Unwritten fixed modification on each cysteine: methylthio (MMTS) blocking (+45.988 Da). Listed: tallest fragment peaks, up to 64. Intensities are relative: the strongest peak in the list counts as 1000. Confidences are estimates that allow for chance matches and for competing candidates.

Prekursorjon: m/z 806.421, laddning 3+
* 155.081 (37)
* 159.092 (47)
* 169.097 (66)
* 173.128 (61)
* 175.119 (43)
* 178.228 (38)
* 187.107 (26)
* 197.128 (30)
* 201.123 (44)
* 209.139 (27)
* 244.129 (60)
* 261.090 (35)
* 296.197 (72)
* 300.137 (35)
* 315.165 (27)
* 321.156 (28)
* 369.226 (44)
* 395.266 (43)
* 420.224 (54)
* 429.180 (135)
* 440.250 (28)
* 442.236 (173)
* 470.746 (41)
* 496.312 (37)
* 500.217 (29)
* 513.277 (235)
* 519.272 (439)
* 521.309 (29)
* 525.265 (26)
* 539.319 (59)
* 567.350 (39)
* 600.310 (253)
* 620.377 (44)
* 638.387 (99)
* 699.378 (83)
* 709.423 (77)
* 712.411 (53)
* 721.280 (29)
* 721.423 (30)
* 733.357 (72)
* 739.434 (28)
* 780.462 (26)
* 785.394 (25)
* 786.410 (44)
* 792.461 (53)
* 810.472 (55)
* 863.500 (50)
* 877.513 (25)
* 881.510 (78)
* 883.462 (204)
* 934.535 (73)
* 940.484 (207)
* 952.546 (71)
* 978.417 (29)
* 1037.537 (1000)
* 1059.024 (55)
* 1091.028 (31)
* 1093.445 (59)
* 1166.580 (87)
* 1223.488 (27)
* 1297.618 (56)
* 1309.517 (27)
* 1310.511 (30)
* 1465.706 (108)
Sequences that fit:
  AATPVVVTAAAPAMEPGPSVSPGPSR (99%)
Modifications: none
Chemical formula: C105H173N29O34S
Intensity explained: 86%
Bond coverage: 18 of 25
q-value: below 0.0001
From protein: Tripartite motif-containing 35 (Trim35, A0A0R4J031)
Residues the ladder does not order: A1-T3, P4-V5, P12-A13, P22-S25
Ions assigned: 155.081 [internal PG]; 169.097 [internal AP]; 173.128 [internal VT-CO]; 175.119 [y1]; 187.107 [internal SV]; 197.128 [internal PV]; 201.123 [internal VT]; 244.129 [b3]; 261.090 [internal ME]; 296.197 [internal PVV]; 300.137 [internal PAM]; 315.165 [internal TAAA]; 395.266 [internal PVVV]; 429.180 [internal PAME]; 440.250 [b5]; 442.236 [y9²⁺]; 470.746 [y10²⁺]; 496.312 [internal PVVVT]; 513.277 [y5]; 519.272 [y11²⁺]; 521.309 [b6-H2O]; 525.265 [internal PGPSVS]; 539.319 [b6]; 567.350 [internal PVVVTA]; 600.310 [y6]; 620.377 [b7-H2O]; 638.387 [b7]; 699.378 [y7]; 721.423 [b8-H2O]; 733.357 [y15²⁺]; 739.434 [b8]; 786.410 [y8]; 792.461 [b9-H2O]; 810.472 [b9]; 863.500 [b10-H2O]; 881.510 [b10]; 883.462 [y9]; 934.535 [b11-H2O]; 940.484 [y10]; 952.546 [b11]; 1037.537 [y11]; 1166.580 [y12]; 1297.618 [y13]; 1465.706 [y15]

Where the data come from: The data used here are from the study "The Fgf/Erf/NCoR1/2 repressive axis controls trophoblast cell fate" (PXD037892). Biological source: Mus musculus. Sample conditions: strain: TSGFP trophoblast stem cell line; material: trophoblast stem cells; genotype: Tbl1x-3xFlag overexpression; treatment: PD0325901; dose: 3 µM; extract: anti-FLAG co-immunoprecipitation of nuclear extract, on-bead digest; method: Orbitrap Fusion Lumos. The digest was prepared with trypsin. Ion dissociation was performed by HCD.